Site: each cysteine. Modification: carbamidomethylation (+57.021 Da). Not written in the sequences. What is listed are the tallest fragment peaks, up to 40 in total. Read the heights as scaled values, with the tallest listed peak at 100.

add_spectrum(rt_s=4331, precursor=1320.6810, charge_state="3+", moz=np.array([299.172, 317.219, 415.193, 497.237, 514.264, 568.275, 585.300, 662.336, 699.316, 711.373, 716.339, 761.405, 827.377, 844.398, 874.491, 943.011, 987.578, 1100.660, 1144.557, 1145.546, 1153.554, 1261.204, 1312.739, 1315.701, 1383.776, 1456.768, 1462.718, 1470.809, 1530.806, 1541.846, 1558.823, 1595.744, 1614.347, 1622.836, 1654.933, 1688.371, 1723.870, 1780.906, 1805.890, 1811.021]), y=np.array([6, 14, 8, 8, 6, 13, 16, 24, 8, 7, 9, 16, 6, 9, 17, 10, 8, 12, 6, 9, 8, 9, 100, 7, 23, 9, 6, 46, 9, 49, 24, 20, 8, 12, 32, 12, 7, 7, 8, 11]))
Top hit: AVGATNAMQGFNNYRPLSQEGVIASAPDLLLVTEDGIK
How sure: 0.99
Lower-ranked matches: -
PTMs: none; Molecular formula: C173H279N47O57S; Theoretical neutral mass: 3959.0099 Da; Precursor error: +2.9 ppm; Share of listed intensity explained: 89%; Bond coverage: 22 of 37; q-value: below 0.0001; Protein: ABC transporter substrate-binding protein (GPY51_01920, A0A6L9JFC8); Location: 180-217; Protein's organism: Photorhabdus laumondii; Precursor neutral mass: 3959.021 Da
Peaks accounted for: {"317.219": "y3", "662.336": "y6", "761.405": "y7", "874.491": "y8", "987.578": "y9", "1100.660": "y10", "1312.739": "y12", "1383.776": "y13", "1470.809": "y14", "1541.846": "y15", "1654.933": "y16", "1811.021": "y18", "1261.204": "y24++", "1456.768": "y27++", "1558.823": "y29++", "1622.836": "y30++", "1688.371": "y31++", "1780.906": "y33++", "299.172": "b4", "514.264": "b6", "585.300": "b7", "716.339": "b8", "844.398": "b9", "1595.744": "b15", "1805.890": "b17", "1153.554": "b22++", "1614.347": "y30-NH3++", "497.237": "b6-NH3", "568.275": "b7-NH3", "699.316": "b8-NH3", "827.377": "b9-NH3"}

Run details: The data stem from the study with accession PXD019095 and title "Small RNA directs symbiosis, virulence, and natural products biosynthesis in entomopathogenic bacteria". Sample organism: Photorhabdus laumondii. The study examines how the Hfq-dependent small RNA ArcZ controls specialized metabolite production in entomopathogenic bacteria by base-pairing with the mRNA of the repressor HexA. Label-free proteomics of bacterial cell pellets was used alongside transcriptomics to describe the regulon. Proteins were cut into peptides with trypsin. What were the spectra measured on? Q Exactive.